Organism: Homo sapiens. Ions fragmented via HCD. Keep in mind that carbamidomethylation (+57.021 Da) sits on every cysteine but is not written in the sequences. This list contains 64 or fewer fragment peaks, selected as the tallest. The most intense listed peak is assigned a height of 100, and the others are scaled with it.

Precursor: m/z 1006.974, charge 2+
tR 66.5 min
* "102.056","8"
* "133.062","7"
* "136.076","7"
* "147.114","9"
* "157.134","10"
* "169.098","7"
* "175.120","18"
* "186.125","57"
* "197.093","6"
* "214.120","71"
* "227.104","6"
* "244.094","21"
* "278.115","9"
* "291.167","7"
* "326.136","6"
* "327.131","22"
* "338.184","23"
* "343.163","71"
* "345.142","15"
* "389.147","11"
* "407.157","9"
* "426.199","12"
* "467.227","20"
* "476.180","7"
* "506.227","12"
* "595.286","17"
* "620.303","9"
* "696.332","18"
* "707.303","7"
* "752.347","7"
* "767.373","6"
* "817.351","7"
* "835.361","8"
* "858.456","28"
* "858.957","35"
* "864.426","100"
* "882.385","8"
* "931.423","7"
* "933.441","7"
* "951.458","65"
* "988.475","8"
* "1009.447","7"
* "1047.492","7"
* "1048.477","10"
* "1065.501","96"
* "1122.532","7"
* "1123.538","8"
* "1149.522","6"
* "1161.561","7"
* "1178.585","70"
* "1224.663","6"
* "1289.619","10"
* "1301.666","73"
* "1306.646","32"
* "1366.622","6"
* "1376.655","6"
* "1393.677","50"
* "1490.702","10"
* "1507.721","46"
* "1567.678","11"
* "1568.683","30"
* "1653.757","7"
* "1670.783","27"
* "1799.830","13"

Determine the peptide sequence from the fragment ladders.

From precursor m/z 1006.974 and charge 2+, the neutral mass comes to 2011.933 Da.

y ions read from the C-terminal end; the starting point is water plus a proton (19.018):
y1 175.120: +156.102 = R
y2 338.184: +163.064 = Y
y3 467.227: +129.043 = E
y4 595.286: +128.059 = Q
y5 696.332: +101.046 = T
y6 767.373: +71.041 = A
y7 864.426: +97.053 = P
y8 951.458: +87.032 = S
y9 1065.501: +114.043 = N
y10 1178.585: +113.084 = L/I
y11 1306.646: +128.061 = Q
y12 1393.677: +87.031 = S
y13 1507.721: +114.044 = N
y14 1670.783: +163.062 = Y
y15 1799.830: +129.047 = E
Gap from the last y ion to MH+: 213.11 = a gap (could be G + R, or N + V, in either order)

b-ion series, N-terminus onward, starting at 1.007 (a proton):
b2 214.120: +213.113 = a gap (could be G + R, or N + V, in either order)
b3 343.163: +129.043 = E
b4 506.227: +163.064 = Y
b6 707.303: +201.076 = a gap (could be N + S, in either order)
b7 835.361: +128.058 = Q
b ion 1149.522: +314.161 = a gap (could be K + W, in either order)

Putting the steps together: [gap 213.113]EYNSQLNSPATQEYR. This is not a full sequence. I and L are not distinguished.

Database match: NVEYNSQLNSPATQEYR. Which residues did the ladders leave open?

NV weighs 213.111, for the gap of 213.113.
Whole peptide: calculated 2011.924 Da, measured 2011.933.

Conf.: 99%
Fragment matches:
175.120  y1
338.184  y2
467.227  y3
595.286  y4
696.332  y5
767.373  y6
864.426  y7
951.458  y8
1065.501  y9
1178.585  y10
1306.646  y11
1393.677  y12
1507.721  y13
1670.783  y14
1799.830  y15
214.120  b2
343.163  b3
506.227  b4
707.303  b6
835.361  b7
1149.522  b10
933.441  y8-H2O
1047.492  y9-H2O
1048.477  y9-NH3
1161.561  y10-NH3
1289.619  y11-NH3
1376.655  y12-NH3
1490.702  y13-NH3
1653.757  y14-NH3
197.093  b2-NH3
326.136  b3-NH3
817.351  b7-H2O
931.423  b8-NH3
186.125  a2
169.098  internal-PA
278.115  internal-YN
389.147  internal-EYN-H2O
407.157  internal-EYN
102.056  Imm-E
136.076  Imm-Y